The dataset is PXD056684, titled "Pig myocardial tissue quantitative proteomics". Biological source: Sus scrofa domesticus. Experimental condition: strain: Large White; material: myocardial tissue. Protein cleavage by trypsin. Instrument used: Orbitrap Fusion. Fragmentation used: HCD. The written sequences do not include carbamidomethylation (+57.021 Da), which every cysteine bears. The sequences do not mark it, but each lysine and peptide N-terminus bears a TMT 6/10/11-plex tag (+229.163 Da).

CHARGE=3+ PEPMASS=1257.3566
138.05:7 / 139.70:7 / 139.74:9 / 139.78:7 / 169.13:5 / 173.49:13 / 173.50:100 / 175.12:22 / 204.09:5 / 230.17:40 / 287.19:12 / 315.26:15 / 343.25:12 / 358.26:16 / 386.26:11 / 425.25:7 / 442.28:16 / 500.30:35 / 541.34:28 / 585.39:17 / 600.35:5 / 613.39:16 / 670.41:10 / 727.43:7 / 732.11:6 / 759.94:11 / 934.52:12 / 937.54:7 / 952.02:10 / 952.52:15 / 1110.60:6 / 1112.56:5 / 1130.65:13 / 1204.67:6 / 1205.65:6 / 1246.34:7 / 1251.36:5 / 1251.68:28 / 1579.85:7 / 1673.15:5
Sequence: GVNIGGAGSYIYEKPSAERPQVTGPIEVPVAR
Posterior probability: 90%
Chemical formula: C163[13C]8H275N43[15N]2O50; Monoisotopic mass: 3769.0569 Da; Error: -2.4 ppm; Intensity explained: 59%; Bond coverage: 13 of 31; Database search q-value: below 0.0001; Precursor neutral mass: 3769.048 Da; Order not fixed by the main ion series: A7-E13, P15-E18, R19-T23, G24-E27, P29-A31
Ions assigned: 175.12: y(1); 230.17: whole tag; 287.19: b(1); 358.26: a(2); 386.26: b(2); 425.25: y(4)-NH3; 442.28: y(4); 500.30: b(3); 541.34: y(5); 585.39: a(4); 613.39: b(4); 670.41: b(5); 727.43: b(6); 759.94: y(14)++; 934.52: b(14)++; 937.54: y(9); 952.02: y(18)++; 952.52: y(18)++ iso1; 1130.65: y(19)++; 1251.36: prec-H2O+++; 1251.68: prec-NH3+++